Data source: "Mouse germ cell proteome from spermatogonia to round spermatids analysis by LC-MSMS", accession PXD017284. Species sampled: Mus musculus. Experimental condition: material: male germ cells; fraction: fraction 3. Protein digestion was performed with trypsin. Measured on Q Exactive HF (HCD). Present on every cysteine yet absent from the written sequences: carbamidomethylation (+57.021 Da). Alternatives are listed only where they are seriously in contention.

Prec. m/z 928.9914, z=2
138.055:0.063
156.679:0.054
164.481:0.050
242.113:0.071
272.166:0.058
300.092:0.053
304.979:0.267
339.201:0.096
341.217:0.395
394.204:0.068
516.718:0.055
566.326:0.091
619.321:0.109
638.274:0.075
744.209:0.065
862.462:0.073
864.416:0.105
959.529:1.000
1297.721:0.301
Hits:
1. TATGTQPLQPPQAPQPPK: 90%
Chemical formula: C82H133N23O26 | Error: -5.9 ppm | Share of listed intensity explained: 70% | Backbone bonds with an ion: 5 of 17 | Organism: Mus musculus | Residues whose order the peaks leave open: T1-Q6, P7-Q9, P11-A13, P14-Q15, P16-K18
Assignments:
| m/z | ion |
|---|---|
| 339.201 | int QPL |
| 341.217 | y3 |
| 394.204 | int PPQA |
| 566.326 | y5 |
| 619.321 | int PPQAPQ |
| 862.462 | y8 |
| 959.529 | y9 |
| 1297.721 | y12 |